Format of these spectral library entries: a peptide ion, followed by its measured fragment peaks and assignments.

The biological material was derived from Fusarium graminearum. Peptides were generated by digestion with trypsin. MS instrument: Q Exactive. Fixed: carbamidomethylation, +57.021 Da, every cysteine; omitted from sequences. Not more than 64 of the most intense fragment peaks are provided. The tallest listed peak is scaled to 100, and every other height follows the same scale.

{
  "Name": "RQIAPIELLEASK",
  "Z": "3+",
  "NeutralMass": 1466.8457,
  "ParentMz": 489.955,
  "productMz": [999.575, 921.556, 902.514, 808.470, 789.437, 780.476, 779.515, 771.426, 766.394, 679.427, 660.395, 651.433, 569.380, 566.344, 556.300, 547.310, 529.300, 511.289, 500.292, 485.266, 469.290, 467.250, 453.271, 441.294, 434.226, 416.215, 398.252, 397.268, 370.258, 356.218, 340.186, 338.206, 314.172, 305.183, 287.172, 285.168, 283.674, 270.110, 269.677, 243.134, 235.148, 234.145, 227.176, 225.125, 216.135, 215.140, 211.145, 201.087, 199.630, 199.181, 199.108, 197.129, 185.632, 185.166, 183.150, 177.119, 159.092, 157.109, 147.113, 136.076, 130.087, 129.103, 120.081, 102.056],
  "ab": [4.6, 5.5, 5.6, 32.5, 27.2, 7.7, 1.8, 8.2, 1.9, 26.1, 21.2, 18.8, 2.9, 4.3, 1.9, 28.1, 2.0, 1.7, 1.6, 3.5, 100.0, 2.2, 2.7, 18.8, 21.9, 11.7, 35.8, 1.7, 10.2, 5.2, 7.1, 3.3, 4.9, 23.4, 1.9, 15.1, 8.5, 1.7, 2.9, 14.2, 27.1, 16.2, 5.1, 1.8, 4.9, 7.0, 6.5, 2.0, 1.8, 5.5, 1.7, 2.6, 16.3, 1.8, 16.1, 1.9, 1.9, 2.5, 10.9, 1.7, 4.8, 11.3, 4.4, 15.4],
  "ion": ["y9+", "b8+", "y8+", "b7+", "y7+", "a7+", "", "y7-H2O+", "", "b6+", "y6+", "a6+", "", "b5+", "", "y5+", "y5-H2O+", "", "y9++", "", "b4+", "", "internal PIEL", "a4+", "y4+", "y4-H2O+", "b3+", "", "a3+", "internal IEL", "internal PIE", "internal IEL-H2O", "internal LEA", "y3+", "y3-H2O+", "b2+", "b5++", "", "", "internal IE", "b4++", "y2+", "internal LL", "internal IE-H2O", "y2-H2O+", "internal IE-CO", "internal PI", "internal EA", "b3++", "internal LL-CO", "", "", "", "", "internal PI-CO", "", "", "", "y1+", "", "y1-NH3+", "y1-H2O+", "", "immonium E"]
}
P(correct): 99%

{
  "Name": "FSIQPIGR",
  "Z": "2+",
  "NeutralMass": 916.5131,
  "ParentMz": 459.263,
  "productMz": [895.135, 870.534, 770.455, 754.038, 753.436, 683.422, 631.517, 570.336, 553.310, 552.326, 455.854, 442.279, 425.252, 424.267, 365.218, 345.226, 330.182, 329.184, 303.089, 295.308, 276.667, 242.150, 235.109, 232.142, 225.124, 221.642, 217.098, 215.115, 211.145, 210.026, 208.111, 207.113, 201.124, 189.102, 183.149, 175.120, 173.129, 171.148, 162.092, 159.092, 147.113, 143.119, 140.678, 139.006, 136.076, 131.118, 129.102, 122.321, 120.081, 110.072, 101.072, 92.282, 86.097, 84.082, 84.045, 79.023, 75.249, 74.061, 72.082, 70.066, 69.071, 66.611],
  "ab": [1.9, 1.8, 10.5, 1.9, 2.1, 14.9, 1.8, 29.7, 15.7, 9.3, 1.7, 100.0, 7.5, 6.0, 3.2, 3.3, 11.0, 2.4, 1.6, 1.5, 4.3, 12.1, 21.6, 9.9, 3.9, 3.3, 6.9, 1.9, 3.0, 1.7, 2.4, 24.6, 4.7, 2.7, 7.4, 7.8, 7.8, 1.6, 5.6, 2.9, 3.1, 2.0, 1.4, 1.7, 8.8, 7.5, 4.7, 1.5, 66.8, 3.9, 11.5, 3.2, 98.4, 3.4, 7.4, 1.4, 1.4, 1.4, 6.4, 9.4, 3.0, 1.6],
  "ion": ["", "", "y7+", "", "", "y6+", "", "y5+", "y5-NH3+", "", "", "y4+", "y4-NH3+", "y4-H2O+", "", "y3+", "b3-H2O+", "internal SIQ", "", "", "", "internal IQ", "b2+", "y2+", "", "y4++", "b2-H2O+", "y2-NH3+", "internal PI", "", "", "a2+", "internal SI", "", "internal PI-CO", "y1+", "internal SI-CO", "", "", "", "", "", "", "", "", "", "", "", "immonium F", "", "immonium Q", "", "immonium L/I", "", "immonium Q-NH3", "", "", "", "", "immonium P", "", ""]
}
P(correct): 99%